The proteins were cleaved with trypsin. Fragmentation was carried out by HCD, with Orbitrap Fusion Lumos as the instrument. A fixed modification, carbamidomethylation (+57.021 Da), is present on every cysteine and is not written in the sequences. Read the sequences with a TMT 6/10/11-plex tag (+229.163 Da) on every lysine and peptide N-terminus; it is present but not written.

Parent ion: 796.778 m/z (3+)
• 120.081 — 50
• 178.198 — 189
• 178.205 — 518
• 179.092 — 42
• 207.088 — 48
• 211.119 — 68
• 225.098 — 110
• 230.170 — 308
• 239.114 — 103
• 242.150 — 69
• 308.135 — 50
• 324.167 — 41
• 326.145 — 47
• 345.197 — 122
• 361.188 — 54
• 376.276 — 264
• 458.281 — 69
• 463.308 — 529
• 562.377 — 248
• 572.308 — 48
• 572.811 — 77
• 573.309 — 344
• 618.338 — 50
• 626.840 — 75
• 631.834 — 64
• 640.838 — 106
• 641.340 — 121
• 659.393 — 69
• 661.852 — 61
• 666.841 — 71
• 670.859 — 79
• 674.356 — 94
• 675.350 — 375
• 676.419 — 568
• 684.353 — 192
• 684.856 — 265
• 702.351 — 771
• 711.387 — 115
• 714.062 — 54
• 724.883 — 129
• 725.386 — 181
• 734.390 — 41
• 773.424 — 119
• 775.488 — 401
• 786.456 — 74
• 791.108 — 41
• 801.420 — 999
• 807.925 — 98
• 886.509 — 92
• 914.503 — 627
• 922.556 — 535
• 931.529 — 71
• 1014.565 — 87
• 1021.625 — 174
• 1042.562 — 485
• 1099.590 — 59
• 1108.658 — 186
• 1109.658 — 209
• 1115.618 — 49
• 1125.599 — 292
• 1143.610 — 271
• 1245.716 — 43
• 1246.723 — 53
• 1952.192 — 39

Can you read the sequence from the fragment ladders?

The precursor is at m/z 796.778, its charge is 3+, and its neutral mass is 2387.312 Da.

The y series is read from the C-terminus and starts from water plus a proton (19.018):
y1 376.276: +357.258 = K(+229.16)
y2 463.308: +87.032 = S
y3 562.377: +99.069 = V
y4 676.419: +114.042 = N
y5 775.488: +99.069 = V
y6 922.556: +147.068 = F
y7 1021.625: +99.069 = V
y8 1108.658: +87.033 = S
y9 1245.716: +137.058 = H
MH+ - last y ion: 1142.60 = an unassigned stretch

The b-ion series, read from the N-terminus, with a start of 1.007 (one proton):
b1 345.197: +344.190 = D with the terminal +229.16
b2 458.281: +113.084 = L/I
b3 573.309: +115.028 = D
b4 702.351: +129.042 = E
b5 801.420: +99.069 = V
b6 914.503: +113.083 = L/I
b7 1042.562: +128.059 = Q
b8 1143.610: +101.048 = T

The peptide that matches is DLDEVLQTHSVFVNVSK, with a calculated mass of 2387.310 Da. The ladders do not distinguish L from I.

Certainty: 0.99
Peak identities: [(376.28, "y1"), (463.31, "y2"), (562.38, "y3"), (676.42, "y4"), (775.49, "y5"), (922.56, "y6"), (1021.63, "y7"), (1108.66, "y8"), (1245.72, "y9"), (345.20, "b1"), (458.28, "b2"), (573.31, "b3"), (702.35, "b4"), (801.42, "b5"), (914.50, "b6"), (1042.56, "b7"), (1143.61, "b8"), (640.84, "b9++"), (684.35, "b10++"), (659.39, "y4-NH3"), (1125.60, "b8-H2O"), (631.83, "b9-H2O++"), (675.35, "b10-H2O++"), (724.88, "b11-H2O++"), (674.36, "a4"), (773.42, "a5"), (886.51, "a6"), (1014.57, "a7"), (1115.62, "a8"), (791.11, "p-NH3+++"), (207.09, "int. HS-H2O"), (211.12, "int. TH-CO"), (225.10, "int. HS"), (239.11, "int. TH"), (242.15, "int. LQ"), (308.14, "int. THS-H2O"), (324.17, "int. HSV"), (326.15, "int. THS"), (361.19, "int. FVN"), (120.08, "immonium F"), (230.17, "tag ion"), (641.34, "b9++ iso1"), (684.86, "b10++ iso1"), (725.39, "b11-H2O++ iso1"), (1109.66, "y8 iso1"), (1246.72, "y9 iso1")]